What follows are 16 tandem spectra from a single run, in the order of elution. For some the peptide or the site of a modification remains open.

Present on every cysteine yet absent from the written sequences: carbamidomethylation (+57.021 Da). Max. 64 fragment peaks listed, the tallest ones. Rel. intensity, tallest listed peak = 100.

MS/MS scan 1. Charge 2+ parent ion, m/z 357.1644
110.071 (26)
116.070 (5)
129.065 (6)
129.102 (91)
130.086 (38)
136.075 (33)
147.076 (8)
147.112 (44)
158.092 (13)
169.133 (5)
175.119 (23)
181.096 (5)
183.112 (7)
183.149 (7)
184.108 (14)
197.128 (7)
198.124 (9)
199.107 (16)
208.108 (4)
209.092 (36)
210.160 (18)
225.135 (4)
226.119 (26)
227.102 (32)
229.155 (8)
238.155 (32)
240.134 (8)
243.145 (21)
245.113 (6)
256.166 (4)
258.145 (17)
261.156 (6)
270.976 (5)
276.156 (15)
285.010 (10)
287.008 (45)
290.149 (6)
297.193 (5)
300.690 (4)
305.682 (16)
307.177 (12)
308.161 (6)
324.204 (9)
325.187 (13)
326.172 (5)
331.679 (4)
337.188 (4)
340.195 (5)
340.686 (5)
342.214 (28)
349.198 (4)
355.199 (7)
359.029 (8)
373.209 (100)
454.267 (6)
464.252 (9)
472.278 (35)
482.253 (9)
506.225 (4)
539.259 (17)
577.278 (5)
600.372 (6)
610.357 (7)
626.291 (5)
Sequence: SSGGSYR (strong, 90%)
Mods: none | Formula: C28H44N10O12 | Cleavages seen: 3 of 6 | Species: Homo sapiens | Order not shown by the fragments: G3-Y6
Peak assignments: 136.075 imm. Y | 147.076 a2 | 158.092 y1-NH3 | 175.119 y1 | 539.259 y5 | 626.291 y6

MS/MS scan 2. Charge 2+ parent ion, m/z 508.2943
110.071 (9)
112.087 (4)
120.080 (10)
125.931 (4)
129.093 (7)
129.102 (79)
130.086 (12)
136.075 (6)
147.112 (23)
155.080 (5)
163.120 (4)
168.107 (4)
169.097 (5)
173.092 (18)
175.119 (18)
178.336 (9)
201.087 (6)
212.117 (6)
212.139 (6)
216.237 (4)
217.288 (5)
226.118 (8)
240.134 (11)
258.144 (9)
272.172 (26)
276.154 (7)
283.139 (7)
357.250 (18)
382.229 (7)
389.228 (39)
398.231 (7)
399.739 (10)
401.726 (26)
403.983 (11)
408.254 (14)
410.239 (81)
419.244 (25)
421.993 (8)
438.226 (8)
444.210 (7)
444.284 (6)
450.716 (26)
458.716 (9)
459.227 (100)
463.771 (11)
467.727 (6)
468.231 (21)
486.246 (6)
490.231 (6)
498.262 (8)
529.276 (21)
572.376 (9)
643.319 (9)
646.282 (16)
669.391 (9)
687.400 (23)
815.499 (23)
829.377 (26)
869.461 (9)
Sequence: AEKDSKPIK (very strong, 98%)
Mods: none | Formula: C44H78N12O15 | Cleavages seen: 5 of 8 | Species: Homo sapiens | Order not shown by the fragments: A1-E2, S5-K6, P7-I8
Peak assignments: 129.102 y1-H2O | 130.086 y1-NH3 | 147.112 y1 | 173.092 a2 | 201.087 b2 | 357.250 y3 | 399.739 y7-NH3++ | 408.254 y7++ | 444.210 b4 | 463.771 y8-H2O++ | 572.376 y5 | 669.391 y6-H2O | 687.400 y6 | 815.499 y7 | 869.461 b8

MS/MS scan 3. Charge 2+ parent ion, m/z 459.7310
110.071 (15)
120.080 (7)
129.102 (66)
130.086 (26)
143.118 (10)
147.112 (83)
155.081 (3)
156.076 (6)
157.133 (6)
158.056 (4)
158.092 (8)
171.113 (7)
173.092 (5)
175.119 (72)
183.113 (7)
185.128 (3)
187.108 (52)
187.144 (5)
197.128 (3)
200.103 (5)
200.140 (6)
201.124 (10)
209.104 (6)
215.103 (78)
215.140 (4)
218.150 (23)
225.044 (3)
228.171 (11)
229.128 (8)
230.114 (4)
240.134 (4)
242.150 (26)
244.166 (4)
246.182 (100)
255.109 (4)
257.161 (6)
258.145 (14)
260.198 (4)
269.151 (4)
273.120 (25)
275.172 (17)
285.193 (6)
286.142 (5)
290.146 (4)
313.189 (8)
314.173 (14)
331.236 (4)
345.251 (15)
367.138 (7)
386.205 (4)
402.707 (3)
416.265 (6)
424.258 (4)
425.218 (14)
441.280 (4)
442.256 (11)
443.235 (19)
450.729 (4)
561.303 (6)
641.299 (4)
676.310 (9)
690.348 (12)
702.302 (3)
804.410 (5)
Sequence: KAQEDAEK (strong, 90%)
Mods: none | Formula: C37H63N11O16 | Cleavages seen: 3 of 7 | Species: Homo sapiens | Order not shown by the fragments: K1-A2, Q3-E4, D5-E7
Peak assignments: 129.102 y1-H2O | 130.086 y1-NH3 | 147.112 y1 | 183.113 b2-NH3 | 200.140 b2 | 229.128 b4++ | 258.145 y2-H2O | 450.729 parent-H2O++ | 702.302 y6-NH3

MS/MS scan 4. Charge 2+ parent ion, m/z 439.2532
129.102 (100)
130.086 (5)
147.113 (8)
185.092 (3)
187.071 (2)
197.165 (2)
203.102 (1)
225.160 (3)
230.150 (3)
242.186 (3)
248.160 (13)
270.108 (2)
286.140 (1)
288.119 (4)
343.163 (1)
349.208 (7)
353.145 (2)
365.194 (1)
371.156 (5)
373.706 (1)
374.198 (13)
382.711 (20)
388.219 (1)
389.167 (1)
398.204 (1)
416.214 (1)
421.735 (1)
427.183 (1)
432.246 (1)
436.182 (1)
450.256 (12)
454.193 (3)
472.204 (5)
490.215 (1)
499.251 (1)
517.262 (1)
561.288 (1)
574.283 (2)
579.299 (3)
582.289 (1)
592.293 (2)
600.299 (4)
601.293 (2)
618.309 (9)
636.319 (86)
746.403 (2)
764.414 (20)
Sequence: KLGTETTK (moderate, 75%); else IKPGFMGK (very weak, 5%); else something unlisted (very weak, 20%)
Peak assignments, taking the likeliest candidate: 129.102 y1-H2O | 130.086 y1-NH3 | 147.113 y1 | 225.160 b2-NH3 | 230.150 y2-H2O | 242.186 b2 | 248.160 y2 | 270.108 internal-GTE-H2O | 288.119 internal-GTE | 349.208 y3 | 389.167 internal-GTET | 561.288 y5-H2O | 579.299 y5 | 618.309 y6-H2O | 636.319 y6

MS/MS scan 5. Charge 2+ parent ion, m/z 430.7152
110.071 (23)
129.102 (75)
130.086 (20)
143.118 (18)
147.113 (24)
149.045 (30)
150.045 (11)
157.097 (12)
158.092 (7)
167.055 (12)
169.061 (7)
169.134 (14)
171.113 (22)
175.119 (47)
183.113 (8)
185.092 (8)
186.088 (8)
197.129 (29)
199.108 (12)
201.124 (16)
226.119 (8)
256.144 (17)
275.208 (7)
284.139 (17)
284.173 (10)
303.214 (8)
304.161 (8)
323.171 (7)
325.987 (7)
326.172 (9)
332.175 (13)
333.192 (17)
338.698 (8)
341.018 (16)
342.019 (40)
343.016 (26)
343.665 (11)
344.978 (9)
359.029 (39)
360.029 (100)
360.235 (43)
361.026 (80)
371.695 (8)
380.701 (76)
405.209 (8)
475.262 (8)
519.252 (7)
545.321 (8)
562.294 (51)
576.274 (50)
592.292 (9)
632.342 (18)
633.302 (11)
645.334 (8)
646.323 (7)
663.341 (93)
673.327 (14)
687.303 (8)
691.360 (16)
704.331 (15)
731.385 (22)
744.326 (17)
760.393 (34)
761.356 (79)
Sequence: VGQGNTER (very strong, 99%)
Mods: none | Formula: C33H57N13O14 | Cleavages seen: 7 of 7 | Species: Homo sapiens | Order not shown by the fragments: none
Peak assignments: 129.102 a2 | 157.097 b2 | 158.092 y1-NH3 | 175.119 y1 | 304.161 y2 | 343.665 y6-H2O++ | 405.209 y3 | 519.252 y4 | 576.274 y5 | 687.303 y6-NH3 | 704.331 y6 | 744.326 y7-NH3 | 761.356 y7

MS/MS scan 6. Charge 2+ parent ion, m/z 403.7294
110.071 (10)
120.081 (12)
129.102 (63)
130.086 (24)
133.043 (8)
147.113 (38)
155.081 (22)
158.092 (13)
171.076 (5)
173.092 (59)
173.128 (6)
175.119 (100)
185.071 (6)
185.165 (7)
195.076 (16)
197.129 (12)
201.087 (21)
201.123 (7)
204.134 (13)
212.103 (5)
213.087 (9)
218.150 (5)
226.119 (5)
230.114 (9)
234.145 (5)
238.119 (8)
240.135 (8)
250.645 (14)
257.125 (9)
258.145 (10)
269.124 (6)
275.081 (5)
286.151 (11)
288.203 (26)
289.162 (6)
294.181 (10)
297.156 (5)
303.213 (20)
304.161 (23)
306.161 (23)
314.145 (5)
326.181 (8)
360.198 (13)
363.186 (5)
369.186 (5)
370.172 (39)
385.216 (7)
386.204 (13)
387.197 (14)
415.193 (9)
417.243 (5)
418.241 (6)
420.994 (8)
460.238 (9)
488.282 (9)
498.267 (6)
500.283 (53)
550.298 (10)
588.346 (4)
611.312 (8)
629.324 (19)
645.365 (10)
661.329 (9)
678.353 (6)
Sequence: KQGAQFK (strong, 90%)
Mods: none | Formula: C36H59N11O10 | Cleavages seen: 5 of 6 | Species: Homo sapiens | Order not shown by the fragments: G3-A4
Peak assignments: 120.081 imm. F | 129.102 y1-H2O | 130.086 y1-NH3 | 147.113 y1 | 240.135 b2-NH3 | 294.181 y2 | 297.156 b3-NH3 | 385.216 b4 | 550.298 y5 | 661.329 y6-NH3 | 678.353 y6

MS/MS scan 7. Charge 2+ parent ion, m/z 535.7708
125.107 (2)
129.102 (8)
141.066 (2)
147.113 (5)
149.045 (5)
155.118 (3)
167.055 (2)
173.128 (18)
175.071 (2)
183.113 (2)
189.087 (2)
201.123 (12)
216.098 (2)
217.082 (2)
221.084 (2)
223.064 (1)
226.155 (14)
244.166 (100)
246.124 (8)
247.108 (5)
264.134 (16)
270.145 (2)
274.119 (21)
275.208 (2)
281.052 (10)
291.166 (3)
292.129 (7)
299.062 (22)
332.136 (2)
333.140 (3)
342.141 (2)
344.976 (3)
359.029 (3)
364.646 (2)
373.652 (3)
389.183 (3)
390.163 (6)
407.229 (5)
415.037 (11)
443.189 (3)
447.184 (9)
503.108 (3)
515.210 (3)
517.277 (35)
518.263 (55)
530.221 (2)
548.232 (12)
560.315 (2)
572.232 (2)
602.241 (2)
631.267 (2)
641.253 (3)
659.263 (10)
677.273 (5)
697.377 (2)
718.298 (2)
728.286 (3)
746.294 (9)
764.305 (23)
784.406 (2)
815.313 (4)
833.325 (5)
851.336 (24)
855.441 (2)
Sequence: NTASHTAAAAR (strong, 90%)
Mods: none | Formula: C42H71N17O16 | Cleavages seen: 4 of 10 | Species: Homo sapiens | Order not shown by the fragments: N1-T2, T6-R11
Peak assignments: 216.098 b2 | 560.315 y6 | 697.377 y7 | 784.406 y8 | 855.441 y9

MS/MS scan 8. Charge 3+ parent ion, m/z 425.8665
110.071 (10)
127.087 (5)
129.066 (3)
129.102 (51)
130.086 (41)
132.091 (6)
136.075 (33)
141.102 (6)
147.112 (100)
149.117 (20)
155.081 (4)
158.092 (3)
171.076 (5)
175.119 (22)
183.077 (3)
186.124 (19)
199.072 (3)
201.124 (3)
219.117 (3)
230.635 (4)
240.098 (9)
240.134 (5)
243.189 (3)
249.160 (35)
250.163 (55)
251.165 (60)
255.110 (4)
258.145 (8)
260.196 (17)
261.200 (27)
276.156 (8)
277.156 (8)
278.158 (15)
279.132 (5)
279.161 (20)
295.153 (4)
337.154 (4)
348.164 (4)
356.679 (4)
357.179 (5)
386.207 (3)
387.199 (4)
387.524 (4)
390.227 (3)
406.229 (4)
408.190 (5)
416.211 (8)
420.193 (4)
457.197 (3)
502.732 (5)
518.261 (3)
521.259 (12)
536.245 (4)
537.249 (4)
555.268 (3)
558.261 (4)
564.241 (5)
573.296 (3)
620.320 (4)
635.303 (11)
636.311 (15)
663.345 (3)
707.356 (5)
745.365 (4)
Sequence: DRYEHDRER (strong, 90%)
Mods: none | Formula: C51H78N20O19 | Cleavages seen: 5 of 8 | Species: Homo sapiens | Order not shown by the fragments: Y3-E4, H5-D6, R7-E8
Peak assignments: 110.071 imm. H | 136.075 imm. Y | 158.092 y1-NH3 | 175.119 y1 | 230.635 y3++ | 255.110 b2-NH3 | 348.164 y5-NH3++ | 356.679 y5++ | 387.524 y8+++ | 420.193 parent-NH3+++ | 502.732 y7++ | 536.245 a4 | 558.261 y4-NH3 | 564.241 b4

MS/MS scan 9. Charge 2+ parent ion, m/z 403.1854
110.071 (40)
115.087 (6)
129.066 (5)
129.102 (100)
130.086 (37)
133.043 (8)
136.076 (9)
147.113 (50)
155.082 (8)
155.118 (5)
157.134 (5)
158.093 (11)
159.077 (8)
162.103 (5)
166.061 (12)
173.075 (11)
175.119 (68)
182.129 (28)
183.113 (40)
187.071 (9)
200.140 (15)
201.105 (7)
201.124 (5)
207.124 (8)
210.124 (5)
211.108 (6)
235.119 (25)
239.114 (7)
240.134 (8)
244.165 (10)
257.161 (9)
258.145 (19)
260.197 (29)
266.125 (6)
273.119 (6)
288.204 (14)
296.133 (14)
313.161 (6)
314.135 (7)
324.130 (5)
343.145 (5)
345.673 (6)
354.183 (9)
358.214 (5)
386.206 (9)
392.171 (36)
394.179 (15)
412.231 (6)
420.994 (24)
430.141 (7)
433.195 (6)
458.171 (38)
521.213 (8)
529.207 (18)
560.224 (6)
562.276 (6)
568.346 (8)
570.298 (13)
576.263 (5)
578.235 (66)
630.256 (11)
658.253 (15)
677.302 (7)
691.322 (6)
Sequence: QVGEGCR (very strong, 99%)
Mods: only the fixed ones | Formula: C30H52N12O12S | Cleavages seen: 5 of 6 | Species: Homo sapiens | Order not shown by the fragments: G5-C6
Peak assignments: 133.043 imm. C(cam) | 158.093 y1-NH3 | 175.119 y1 | 200.140 a2 | 210.124 b2-H2O | 211.108 b2-NH3 | 257.161 a3 | 392.171 y3 | 394.179 parent-H2O++ | 521.213 y4 | 560.224 y5-H2O | 578.235 y5 | 677.302 y6

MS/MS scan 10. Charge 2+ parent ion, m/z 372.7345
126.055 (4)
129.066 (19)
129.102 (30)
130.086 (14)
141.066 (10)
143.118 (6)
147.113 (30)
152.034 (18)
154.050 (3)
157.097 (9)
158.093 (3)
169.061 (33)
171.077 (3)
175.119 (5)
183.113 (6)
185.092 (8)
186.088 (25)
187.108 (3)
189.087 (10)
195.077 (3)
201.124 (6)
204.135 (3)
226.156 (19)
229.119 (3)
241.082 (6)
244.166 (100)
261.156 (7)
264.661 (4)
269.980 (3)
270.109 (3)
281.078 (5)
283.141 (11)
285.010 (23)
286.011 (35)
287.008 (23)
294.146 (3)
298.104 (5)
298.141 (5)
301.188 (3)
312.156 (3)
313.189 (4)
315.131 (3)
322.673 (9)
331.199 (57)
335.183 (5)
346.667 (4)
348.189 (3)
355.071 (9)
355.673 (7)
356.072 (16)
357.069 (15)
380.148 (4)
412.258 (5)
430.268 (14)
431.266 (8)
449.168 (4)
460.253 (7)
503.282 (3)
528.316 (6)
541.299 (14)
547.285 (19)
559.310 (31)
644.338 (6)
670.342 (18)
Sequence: KLLEGGK (moderate, 80%); else SLLNLGK (very weak, 5%); else something unlisted (very weak, 15%)
Peak assignments, taking the likeliest candidate: 129.102 y1-H2O | 130.086 y1-NH3 | 147.113 y1 | 187.108 y2-NH3 | 204.135 y2 | 261.156 y3 | 503.282 y5

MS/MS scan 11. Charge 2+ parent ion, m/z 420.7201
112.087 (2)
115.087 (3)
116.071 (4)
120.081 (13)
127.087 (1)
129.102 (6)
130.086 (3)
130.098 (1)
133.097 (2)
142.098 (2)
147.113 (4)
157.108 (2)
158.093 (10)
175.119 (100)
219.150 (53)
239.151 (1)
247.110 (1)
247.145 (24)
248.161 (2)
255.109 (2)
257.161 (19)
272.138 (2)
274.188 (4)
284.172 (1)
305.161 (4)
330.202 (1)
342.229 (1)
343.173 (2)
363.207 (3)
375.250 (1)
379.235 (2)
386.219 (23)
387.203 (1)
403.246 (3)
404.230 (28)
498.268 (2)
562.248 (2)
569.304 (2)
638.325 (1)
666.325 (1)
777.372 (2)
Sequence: DRAPPER (strong, 95%)
Mods: none | Formula: C34H57N13O12 | Cleavages seen: 4 of 6 | Species: Homo sapiens | Order not shown by the fragments: P4-E6
Peak assignments: 112.087 imm. R-NH3 | 157.108 y1-H2O | 158.093 y1-NH3 | 175.119 y1 | 255.109 b2-NH3 | 272.138 b2 | 343.173 b3 | 363.207 y6++ | 498.268 y4 | 569.304 y5 | 638.325 a6 | 666.325 b6

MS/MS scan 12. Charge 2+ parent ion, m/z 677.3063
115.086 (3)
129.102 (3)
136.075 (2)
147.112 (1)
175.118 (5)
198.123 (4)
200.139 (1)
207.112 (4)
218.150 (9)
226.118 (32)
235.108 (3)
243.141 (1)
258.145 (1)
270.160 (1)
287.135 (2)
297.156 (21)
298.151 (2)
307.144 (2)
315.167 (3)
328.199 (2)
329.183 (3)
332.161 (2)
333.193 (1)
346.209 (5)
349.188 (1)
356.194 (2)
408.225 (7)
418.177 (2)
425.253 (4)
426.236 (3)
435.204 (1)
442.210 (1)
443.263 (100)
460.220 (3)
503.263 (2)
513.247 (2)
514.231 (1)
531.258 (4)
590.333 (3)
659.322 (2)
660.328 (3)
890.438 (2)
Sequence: M[Oxidation]CGRAAEAAASSR (weak, 60%); else something unlisted (weak, 40%)
Peak assignments: 175.118 y1 | 332.161 y3-NH3 | 349.188 y3

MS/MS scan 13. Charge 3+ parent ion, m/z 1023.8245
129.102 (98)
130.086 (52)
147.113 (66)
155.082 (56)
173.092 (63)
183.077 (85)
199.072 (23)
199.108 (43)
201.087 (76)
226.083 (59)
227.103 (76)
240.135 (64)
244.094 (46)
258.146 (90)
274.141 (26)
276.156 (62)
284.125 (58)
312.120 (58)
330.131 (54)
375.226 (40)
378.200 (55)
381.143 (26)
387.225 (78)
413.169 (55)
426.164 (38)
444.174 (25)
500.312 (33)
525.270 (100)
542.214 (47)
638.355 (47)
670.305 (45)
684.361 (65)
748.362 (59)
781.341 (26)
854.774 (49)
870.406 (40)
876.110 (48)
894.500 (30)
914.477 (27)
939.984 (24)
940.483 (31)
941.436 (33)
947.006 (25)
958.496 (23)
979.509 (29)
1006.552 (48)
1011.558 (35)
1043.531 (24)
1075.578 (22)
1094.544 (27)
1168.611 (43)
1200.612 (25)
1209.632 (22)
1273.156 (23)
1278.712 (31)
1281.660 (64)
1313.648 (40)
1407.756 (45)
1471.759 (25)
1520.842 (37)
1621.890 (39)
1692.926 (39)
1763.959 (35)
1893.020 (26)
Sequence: EAENPEGEEKEAATLEVERPLPM[Oxidation]EVEK (strong, 90%)
Mods: oxidation on M23 | Formula: C129H209N33O51S | Cleavages seen: 11 of 26 | Species: Homo sapiens | Order not shown by the fragments: E1-A2, P5-E6, G7-E11, A12-L15, E16-R19, P20-L21, P22-E24
Peak assignments: 129.102 y1-H2O | 130.086 y1-NH3 | 147.113 y1 | 173.092 a2 | 183.077 b2-H2O | 201.087 b2 | 258.146 y2-H2O | 276.156 y2 | 284.125 internal-PEG | 312.120 b3-H2O | 330.131 b3 | 375.226 y3 | 413.169 internal-PEGE | 426.164 b4-H2O | 444.174 b4 | 542.214 internal-PEGEE | 670.305 internal-PEGEEK | 684.361 y6-CH4SO | 748.362 y6 | 894.500 y8-CH4SO | 914.477 y16++ | 940.483 y8-H2O | 958.496 y8 | 1168.611 y21-CH4SO++ | 1200.612 y21++ | 1278.712 y11-CH4SO | 1281.660 y23-CH4SO++ | 1313.648 y23++ | 1407.756 y12-CH4SO | 1471.759 y12 | 1520.842 y13-CH4SO | 1621.890 y14-CH4SO | 1692.926 y15-CH4SO | 1763.959 y16-CH4SO

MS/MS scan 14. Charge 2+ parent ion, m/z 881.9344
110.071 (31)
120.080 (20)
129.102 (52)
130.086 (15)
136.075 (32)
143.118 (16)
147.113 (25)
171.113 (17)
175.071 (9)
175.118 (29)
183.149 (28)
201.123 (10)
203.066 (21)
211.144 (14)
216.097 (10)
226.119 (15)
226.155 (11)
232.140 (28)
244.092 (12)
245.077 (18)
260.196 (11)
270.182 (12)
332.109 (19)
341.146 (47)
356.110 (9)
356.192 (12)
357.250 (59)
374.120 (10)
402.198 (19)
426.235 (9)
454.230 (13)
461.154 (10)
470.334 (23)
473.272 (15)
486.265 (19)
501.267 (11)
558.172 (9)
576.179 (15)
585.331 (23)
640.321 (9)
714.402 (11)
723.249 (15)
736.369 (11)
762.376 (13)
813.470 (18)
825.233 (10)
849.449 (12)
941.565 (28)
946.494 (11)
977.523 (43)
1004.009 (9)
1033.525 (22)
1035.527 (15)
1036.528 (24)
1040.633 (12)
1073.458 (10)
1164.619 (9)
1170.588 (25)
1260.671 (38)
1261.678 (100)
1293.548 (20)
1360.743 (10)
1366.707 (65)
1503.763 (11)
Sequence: SDEEDFVKVEDLPLK (strong, 90%)
Mods: none | Formula: C78H123N17O29 | Cleavages seen: 12 of 14 | Order not shown by the fragments: S1-D2, E10-D11
Peak assignments: 120.080 imm. F | 129.102 y1-H2O | 130.086 y1-NH3 | 147.113 y1 | 175.071 a2 | 203.066 b2 | 260.196 y2 | 332.109 b3 | 356.110 internal-DEE-H2O | 357.250 y3 | 374.120 internal-DEE | 461.154 b4 | 470.334 y4 | 558.172 b5-H2O | 576.179 b5 | 714.402 y6 | 723.249 b6 | 813.470 y7 | 941.565 y8 | 1040.633 y9 | 1293.548 b11
Probably mixed in: SNGTNTSAPQDIYAVNGIAFHPVHGTLATVGSDGR [z=4] - 175.118 y1 | 232.140 y2 | 762.376 y8 | 1033.525 y11 | 1170.588 y12 | 1366.707 y14 | 1503.763 y15

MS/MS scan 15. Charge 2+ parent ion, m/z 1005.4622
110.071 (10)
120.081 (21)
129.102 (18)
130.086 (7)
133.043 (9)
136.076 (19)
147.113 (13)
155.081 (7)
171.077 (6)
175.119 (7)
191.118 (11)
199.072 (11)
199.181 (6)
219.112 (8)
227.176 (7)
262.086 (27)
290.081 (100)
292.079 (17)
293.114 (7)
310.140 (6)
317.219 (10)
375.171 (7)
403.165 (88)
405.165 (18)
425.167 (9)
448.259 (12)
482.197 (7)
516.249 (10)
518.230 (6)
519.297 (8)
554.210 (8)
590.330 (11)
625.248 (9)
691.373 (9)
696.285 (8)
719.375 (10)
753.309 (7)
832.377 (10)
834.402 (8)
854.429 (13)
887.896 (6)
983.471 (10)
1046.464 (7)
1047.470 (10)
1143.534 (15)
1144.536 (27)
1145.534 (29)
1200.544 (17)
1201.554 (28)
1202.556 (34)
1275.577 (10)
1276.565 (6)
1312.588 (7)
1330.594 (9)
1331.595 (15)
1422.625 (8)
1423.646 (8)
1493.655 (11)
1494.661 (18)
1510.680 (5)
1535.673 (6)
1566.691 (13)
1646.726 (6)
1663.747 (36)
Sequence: FAQPGSFEYEYAMRWK (very strong, 99%)
Mods: none | Formula: C95H128N22O25S | Cleavages seen: 9 of 15 | Species: Homo sapiens | Order not shown by the fragments: F1-A2, G5-S6, E8-Y9, A12-W15
Peak assignments: 120.081 imm. F | 129.102 y1-H2O | 130.086 y1-NH3 | 136.076 imm. Y | 147.113 y1 | 191.118 a2 | 219.112 b2 | 691.373 y5 | 832.377 y13++ | 854.429 y6 | 887.896 y14-NH3++ | 983.471 y7 | 1275.577 y9 | 1422.625 y10 | 1566.691 y12 | 1646.726 y13-NH3 | 1663.747 y13

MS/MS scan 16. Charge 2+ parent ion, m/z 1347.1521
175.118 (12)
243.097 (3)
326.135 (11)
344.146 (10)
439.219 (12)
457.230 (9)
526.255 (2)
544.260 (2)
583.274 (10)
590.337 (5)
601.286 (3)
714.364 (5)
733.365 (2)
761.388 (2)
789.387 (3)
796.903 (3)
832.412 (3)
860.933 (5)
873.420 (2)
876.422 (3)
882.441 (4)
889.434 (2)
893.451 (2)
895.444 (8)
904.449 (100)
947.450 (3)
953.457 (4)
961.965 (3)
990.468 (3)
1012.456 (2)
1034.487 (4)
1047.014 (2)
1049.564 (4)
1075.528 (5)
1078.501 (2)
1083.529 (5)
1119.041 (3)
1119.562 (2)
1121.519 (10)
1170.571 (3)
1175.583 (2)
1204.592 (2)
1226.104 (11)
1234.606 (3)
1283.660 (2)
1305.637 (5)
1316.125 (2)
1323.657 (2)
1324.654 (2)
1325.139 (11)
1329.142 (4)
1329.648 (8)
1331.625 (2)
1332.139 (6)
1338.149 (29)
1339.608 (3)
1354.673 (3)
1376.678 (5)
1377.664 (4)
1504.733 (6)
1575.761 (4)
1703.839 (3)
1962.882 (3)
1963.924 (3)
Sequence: [Acetyl]-AETLSGLGDSGAAGAAALSSASSETGTRR (very strong, 99%)
Mods: acetylation on the N-terminus | Formula: C107H181N35O46 | Cleavages seen: 15 of 28 | Species: Homo sapiens | Order not shown by the fragments: A1-E2, G14-A21, S22-E24, T25-R28
Peak assignments: 175.118 y1 | 243.097 b2 | 326.135 b3-H2O | 344.146 b3 | 439.219 b4-H2O | 457.230 b4 | 526.255 b5-H2O | 544.260 b5 | 583.274 b6-H2O | 590.337 y5 | 601.286 b6 | 714.364 b7 | 761.388 y16++ | 789.387 y7-NH3 | 796.903 y17++ | 832.412 y18++ | 860.933 y19++ | 876.422 y8-NH3 | 893.451 y8 | 895.444 y20-H2O++ | 904.449 y20++ | 947.450 y9-NH3 | 953.457 y21-NH3++ | 961.965 y21++ | 990.468 y22++ | 1012.456 b11-H2O | 1034.487 y10-NH3 | 1047.014 y23++ | 1075.528 y24++ | 1119.041 y25++ | 1121.519 y11-NH3 | 1175.583 y26++ | 1226.104 y27++ | 1234.606 y12-NH3 | 1305.637 y13-NH3 | 1338.149 parent-H2O++ | 1376.678 y14-NH3 | 1504.733 y16-NH3 | 1575.761 y17-NH3 | 1703.839 y19-NH3 | 1962.882 y22-NH3

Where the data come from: The sample was obtained from Homo sapiens. Sample conditions: strain: HEK293T; material: cells; genotype: overexpression of Flag-tagged Amuc_2172; treatment: bait: Flag-Amuc_2172; extract: anti-Flag immunoprecipitation. Cleavage enzyme: trypsin. For these measurements the instrument was Orbitrap Fusion Lumos and fragmentation was done by HCD.